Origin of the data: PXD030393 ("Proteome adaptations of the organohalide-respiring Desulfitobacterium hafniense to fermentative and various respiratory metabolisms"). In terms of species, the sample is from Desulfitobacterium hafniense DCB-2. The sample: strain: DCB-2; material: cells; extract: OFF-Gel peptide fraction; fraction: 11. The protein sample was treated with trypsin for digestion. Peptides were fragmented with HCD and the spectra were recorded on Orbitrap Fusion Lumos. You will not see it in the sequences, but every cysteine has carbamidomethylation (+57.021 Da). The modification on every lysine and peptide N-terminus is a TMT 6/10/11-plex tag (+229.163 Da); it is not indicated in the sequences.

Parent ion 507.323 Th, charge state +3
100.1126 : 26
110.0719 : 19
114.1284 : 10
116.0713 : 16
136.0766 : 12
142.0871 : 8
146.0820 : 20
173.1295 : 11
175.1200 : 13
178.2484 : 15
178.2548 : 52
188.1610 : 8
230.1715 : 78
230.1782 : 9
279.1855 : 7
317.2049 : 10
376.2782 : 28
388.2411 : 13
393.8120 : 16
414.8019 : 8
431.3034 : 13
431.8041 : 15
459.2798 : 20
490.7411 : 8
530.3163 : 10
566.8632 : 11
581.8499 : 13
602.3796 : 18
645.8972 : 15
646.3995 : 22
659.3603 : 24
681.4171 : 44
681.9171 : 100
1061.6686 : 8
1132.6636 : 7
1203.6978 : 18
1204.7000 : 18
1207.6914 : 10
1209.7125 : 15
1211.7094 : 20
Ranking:
1) SAAAEAGKK | 0.99
Modifications: only the fixed ones
Formula: C58[13C]12H121N14[15N]3O19
Theoretical neutral mass: 1518.9338 Da
Cleavages seen: 6 of 8
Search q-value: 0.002
Source protein: Basic membrane lipoprotein (Dhaf_2259, B8FSS9)
Location: 257-265
Species: Desulfitobacterium hafniense
Neutral mass: 1518.947 Da
Order not fixed by the main ion series: A6-K8
Peaks accounted for:
230.17,cleaved tag
317.20,b1
376.28,y1
388.24,b2
431.30,y4++
459.28,b3
530.32,b4
566.86,y7++
602.38,y8++
659.36,b5
1061.67,y6